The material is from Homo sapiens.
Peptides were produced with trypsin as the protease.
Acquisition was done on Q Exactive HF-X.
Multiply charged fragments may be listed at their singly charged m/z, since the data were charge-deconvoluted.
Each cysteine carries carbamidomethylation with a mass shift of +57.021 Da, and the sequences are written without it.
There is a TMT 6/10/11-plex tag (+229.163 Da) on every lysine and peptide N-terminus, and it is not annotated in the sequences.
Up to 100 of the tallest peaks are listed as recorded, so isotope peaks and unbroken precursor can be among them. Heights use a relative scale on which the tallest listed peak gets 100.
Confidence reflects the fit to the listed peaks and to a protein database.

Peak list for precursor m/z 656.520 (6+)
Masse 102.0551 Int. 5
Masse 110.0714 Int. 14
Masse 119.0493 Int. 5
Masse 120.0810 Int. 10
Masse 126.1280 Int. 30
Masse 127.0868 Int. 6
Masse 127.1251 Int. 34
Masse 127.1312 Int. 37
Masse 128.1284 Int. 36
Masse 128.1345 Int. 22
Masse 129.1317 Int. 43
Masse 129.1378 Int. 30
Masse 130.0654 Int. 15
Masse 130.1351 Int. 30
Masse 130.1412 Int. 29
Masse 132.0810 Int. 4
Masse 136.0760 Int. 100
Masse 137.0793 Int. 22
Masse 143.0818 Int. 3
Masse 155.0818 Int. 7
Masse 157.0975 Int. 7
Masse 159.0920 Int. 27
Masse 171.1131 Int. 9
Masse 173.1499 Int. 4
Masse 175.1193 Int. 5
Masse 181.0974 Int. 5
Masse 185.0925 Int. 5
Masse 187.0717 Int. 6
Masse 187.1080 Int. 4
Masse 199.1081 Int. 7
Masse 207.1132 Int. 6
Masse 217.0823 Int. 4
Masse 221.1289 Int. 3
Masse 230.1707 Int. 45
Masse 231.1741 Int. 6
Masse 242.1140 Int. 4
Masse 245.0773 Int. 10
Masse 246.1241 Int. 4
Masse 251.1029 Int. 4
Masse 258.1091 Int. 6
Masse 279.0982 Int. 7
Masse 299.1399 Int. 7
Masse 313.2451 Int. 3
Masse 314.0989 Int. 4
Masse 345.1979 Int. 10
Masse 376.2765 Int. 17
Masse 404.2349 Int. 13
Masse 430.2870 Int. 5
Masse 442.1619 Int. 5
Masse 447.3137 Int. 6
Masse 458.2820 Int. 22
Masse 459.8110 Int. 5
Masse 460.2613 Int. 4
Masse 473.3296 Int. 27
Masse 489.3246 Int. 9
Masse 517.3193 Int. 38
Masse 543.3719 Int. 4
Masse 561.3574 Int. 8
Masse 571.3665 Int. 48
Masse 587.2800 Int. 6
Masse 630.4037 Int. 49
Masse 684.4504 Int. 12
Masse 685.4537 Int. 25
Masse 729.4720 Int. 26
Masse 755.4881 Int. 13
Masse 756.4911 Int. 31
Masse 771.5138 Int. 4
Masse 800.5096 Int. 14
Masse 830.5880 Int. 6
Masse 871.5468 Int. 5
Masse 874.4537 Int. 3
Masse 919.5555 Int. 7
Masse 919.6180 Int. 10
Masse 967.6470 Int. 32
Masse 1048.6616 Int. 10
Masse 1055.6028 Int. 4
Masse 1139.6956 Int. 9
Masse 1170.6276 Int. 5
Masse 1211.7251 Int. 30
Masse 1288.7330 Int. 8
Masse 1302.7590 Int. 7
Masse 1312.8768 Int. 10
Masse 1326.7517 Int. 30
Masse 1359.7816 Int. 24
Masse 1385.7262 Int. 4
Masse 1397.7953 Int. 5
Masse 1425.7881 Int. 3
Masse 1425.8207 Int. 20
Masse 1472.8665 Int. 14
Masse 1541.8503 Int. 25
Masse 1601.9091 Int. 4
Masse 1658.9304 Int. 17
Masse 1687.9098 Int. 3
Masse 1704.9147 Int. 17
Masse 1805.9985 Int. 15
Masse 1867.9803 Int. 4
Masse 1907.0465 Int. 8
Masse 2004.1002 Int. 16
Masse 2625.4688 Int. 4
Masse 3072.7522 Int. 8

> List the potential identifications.
1. SSIIVAADESTISWGPSPTFGELGYGDHKPK, 99%

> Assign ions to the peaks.
y1 376.2765; y2 473.3296; y3 830.5880; y4 967.6470; y6 1139.6956; y7 1302.7590; y8 1359.7816; y9 1472.8665; y10 1601.9091; y11 1658.9304; y12 1805.9985; y13 1907.0465; y14 2004.1002; b2 404.2349; b3 517.3193; b4 630.4037; b5 729.4720; b6 800.5096; b7 871.5468; a3 489.3246; int(GP-CO) 127.0868; int(AA) 143.0818; int(GP) 155.0818; int(PS-CO) 157.0975; int(VA) 171.1131; int(PT-H2O) 181.0974; int(PS) 185.0925; int(AD) 187.0717; int(PT) 199.1081; int(ES) 217.0823; int(GPS) 242.1140; int(DE) 245.0773; int(AAD) 258.1091; int(PSPTFG) 587.2800; immonium E 102.0551; immonium H 110.0714; immonium F 120.0810; immonium Y 136.0760; immonium W 159.0920; tag ion 230.1707; reporter ion 126.1280; reporter ion 127.1251; reporter ion 127.1312; reporter ion 128.1284; reporter ion 128.1345; reporter ion 129.1317; reporter ion 129.1378; reporter ion 130.1351; reporter ion 130.1412; immonium Y M+1 137.0793; tag ion M+1 231.1741

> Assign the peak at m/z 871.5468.
m/z 871.5468: b7, the first 7 residues (SSIIVAA), charge 1+.

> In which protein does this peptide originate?
Protein RCC2 (RCC2, Q9P258), residues 440 to 470.

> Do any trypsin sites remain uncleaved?
Missed sites: 0.

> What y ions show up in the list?
y1, y2, y3, y4, y6, y7, y8, y9, y10, y11, y12, y13 and y14.